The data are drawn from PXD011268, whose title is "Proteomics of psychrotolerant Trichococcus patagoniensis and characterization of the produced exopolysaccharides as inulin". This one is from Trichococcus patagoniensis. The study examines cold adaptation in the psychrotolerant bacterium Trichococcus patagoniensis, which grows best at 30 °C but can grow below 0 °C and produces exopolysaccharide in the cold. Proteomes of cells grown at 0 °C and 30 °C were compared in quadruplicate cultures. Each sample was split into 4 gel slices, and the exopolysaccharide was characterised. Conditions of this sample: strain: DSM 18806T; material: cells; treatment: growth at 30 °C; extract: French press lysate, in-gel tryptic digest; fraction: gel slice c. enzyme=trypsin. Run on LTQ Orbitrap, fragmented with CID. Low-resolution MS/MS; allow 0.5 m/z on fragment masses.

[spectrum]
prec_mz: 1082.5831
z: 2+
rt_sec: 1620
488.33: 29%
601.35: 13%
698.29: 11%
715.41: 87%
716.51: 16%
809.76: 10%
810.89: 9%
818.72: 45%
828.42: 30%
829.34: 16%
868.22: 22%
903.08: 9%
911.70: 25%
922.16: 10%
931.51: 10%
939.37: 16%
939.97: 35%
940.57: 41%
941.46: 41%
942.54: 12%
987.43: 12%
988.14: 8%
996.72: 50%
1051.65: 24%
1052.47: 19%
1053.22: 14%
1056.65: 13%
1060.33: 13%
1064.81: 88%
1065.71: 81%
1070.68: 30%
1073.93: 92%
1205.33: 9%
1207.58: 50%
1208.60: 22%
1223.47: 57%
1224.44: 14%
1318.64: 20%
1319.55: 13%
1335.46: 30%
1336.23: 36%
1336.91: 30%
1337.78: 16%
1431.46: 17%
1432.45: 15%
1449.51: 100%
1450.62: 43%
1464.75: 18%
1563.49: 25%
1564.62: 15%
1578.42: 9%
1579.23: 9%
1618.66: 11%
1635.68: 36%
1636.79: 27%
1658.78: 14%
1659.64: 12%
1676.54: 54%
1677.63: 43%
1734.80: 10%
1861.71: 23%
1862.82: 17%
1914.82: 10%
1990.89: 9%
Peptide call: ATIGSVGNEQHELINIGKAGR [0.99]
Chemical formula: C91H154N30O31; Mass error: +5.6 ppm; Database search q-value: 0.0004; Species: Trichococcus patagoniensis; Neutral mass: 2163.152 Da
Ions assigned: 488.33: y5; 601.35: y6 +I; 715.41: y7 +N; 828.42: y8 +I; 1070.68: y10 +EL; 1207.58: y11 +H; 1335.46: y12 +Q; 1464.75: y13 +E; 1635.68: y15 +GN; 818.72: y15²⁺; 1734.80: y16 +V; 868.22: y16²⁺; 911.70: y17²⁺ +S; 939.97: y18²⁺ +G; 996.72: y19²⁺ +I; 1223.47: b12; 1449.51: b14 +LI; 1563.49: b15 +N; 1676.54: b16 +I; 698.29: y7-NH3; 1618.66: y15-NH3; 939.37: b10-H2O; 1205.33: b12-H2O; 1658.78: b16-H2O; 1914.82: b19-H2O; 1318.64: y12-NH3 or b13-H2O; 1861.71: b18 or y18-NH3; 1073.93: p-H2O²⁺; 716.51: y7 isotope; 1208.60: y11 isotope; 1224.44: b12 isotope; 1450.62: b14 isotope; 1564.62: b15 isotope; 1636.79: y15 isotope; 1659.64: b16-H2O isotope; 1677.63: b16 isotope